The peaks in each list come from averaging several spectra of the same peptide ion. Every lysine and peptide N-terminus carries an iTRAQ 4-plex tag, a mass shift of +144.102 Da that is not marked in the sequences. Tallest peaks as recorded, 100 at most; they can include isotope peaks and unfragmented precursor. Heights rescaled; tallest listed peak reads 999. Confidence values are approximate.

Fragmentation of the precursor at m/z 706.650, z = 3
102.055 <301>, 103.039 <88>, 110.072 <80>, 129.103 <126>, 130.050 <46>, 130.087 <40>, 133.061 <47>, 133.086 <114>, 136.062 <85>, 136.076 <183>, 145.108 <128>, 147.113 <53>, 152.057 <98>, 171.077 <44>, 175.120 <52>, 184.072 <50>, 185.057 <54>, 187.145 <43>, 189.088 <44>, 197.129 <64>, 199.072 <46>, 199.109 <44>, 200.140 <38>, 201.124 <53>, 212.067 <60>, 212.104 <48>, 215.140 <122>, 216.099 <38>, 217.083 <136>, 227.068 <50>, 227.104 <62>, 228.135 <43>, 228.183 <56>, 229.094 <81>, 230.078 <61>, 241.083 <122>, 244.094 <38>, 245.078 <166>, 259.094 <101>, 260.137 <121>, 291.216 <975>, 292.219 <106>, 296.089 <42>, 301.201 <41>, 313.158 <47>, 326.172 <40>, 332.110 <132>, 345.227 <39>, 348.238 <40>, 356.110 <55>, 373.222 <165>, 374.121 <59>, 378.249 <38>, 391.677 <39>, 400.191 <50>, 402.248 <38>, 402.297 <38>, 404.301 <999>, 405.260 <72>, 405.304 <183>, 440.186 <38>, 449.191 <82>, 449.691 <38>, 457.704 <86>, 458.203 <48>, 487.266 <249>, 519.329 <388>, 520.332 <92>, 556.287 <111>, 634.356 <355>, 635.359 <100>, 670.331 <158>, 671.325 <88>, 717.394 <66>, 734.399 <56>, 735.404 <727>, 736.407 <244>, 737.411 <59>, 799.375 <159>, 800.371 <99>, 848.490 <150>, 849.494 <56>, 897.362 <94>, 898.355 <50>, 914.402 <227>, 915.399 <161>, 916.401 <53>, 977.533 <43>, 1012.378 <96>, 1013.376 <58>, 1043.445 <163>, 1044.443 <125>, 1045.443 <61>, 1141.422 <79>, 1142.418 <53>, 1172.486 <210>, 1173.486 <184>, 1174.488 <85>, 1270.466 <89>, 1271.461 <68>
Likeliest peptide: DINS[Phospho]NEDEEITDDIK, probability 0.99
Formula: C78[13C]6H137N20[15N]2O39P | Theoretical neutral mass: 2116.9293 Da | Backbone bonds with an ion: 11 of 14 | Residues whose order the peaks leave open: S4-D7
Peak labels:
102.055  imm(E)
145.108  tag ion
187.145  internal IT-CO
189.088  internal TD-CO
197.129  internal IT-H2O
199.072  internal TD-H2O
200.140  internal IN-CO
215.140  internal IT
216.099  internal NE-CO
217.083  internal TD
227.068  internal ED-H2O
228.135  internal IN
241.083  internal EE-H2O
244.094  internal NE
245.078  internal ED
259.094  internal EE
260.137  b1
291.216  y1
292.219  y1 isotope
332.110  internal TDD
345.227  a2
356.110  internal EDE-H2O
373.222  b2
374.121  internal EDE
404.301  y2
405.304  y2 isotope
487.266  b3
519.329  y3
520.332  y3 isotope
556.287  b4-H3PO4
634.356  y4
635.359  y4 isotope
670.331  b5-H3PO4
671.325  b5-H3PO4 isotope
717.394  y5-H2O
735.404  y5
736.407  y5 isotope
737.411  y5 2nd isotope
799.375  b6-H3PO4
800.371  b6-H3PO4 isotope
848.490  y6
849.494  y6 isotope
914.402  b7-H3PO4
915.399  b7-H3PO4 isotope
916.401  b7-H3PO4 2nd isotope
977.533  y7
1012.378  b7
1013.376  b7 isotope
1043.445  b8-H3PO4
1044.443  b8-H3PO4 isotope
1045.443  b8-H3PO4 2nd isotope
1141.422  b8
1142.418  b8 isotope
1172.486  b9-H3PO4
1173.486  b9-H3PO4 isotope
1174.488  b9-H3PO4 2nd isotope
1270.466  b9
1271.461  b9 isotope

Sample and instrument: The sample analysed here came from Plasmodium falciparum. Which fragmentation method? HCD.